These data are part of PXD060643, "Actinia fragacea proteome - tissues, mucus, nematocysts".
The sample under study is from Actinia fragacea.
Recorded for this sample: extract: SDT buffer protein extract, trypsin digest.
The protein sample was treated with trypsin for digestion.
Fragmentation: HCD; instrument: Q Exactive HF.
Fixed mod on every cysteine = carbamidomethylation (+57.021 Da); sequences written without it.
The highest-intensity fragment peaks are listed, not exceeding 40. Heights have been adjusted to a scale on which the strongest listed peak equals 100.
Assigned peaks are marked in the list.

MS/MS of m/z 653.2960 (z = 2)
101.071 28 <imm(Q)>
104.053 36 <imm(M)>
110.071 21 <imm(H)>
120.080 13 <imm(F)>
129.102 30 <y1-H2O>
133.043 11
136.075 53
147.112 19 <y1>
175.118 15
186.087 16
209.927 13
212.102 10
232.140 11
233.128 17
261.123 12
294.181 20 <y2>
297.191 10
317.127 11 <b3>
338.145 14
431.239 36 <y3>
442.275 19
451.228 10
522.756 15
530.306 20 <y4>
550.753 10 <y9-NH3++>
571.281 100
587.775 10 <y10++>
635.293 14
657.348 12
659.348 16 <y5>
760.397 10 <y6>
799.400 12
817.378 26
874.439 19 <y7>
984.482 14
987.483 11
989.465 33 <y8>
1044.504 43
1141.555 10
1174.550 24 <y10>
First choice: MGQDNTEVHFK (secure)
Modified residues: none
Elemental formula: C55H84N16O19S
Calculated monoisotopic mass: 1304.5819 Da
Error: -3.4 ppm
Matched intensity: 43%
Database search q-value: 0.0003
From protein: Small ubiquitin-related modifier (LOC116302933, A0A6P8IMG7)
Position in protein: 20-30
Residues whose order the peaks leave open: G2-Q3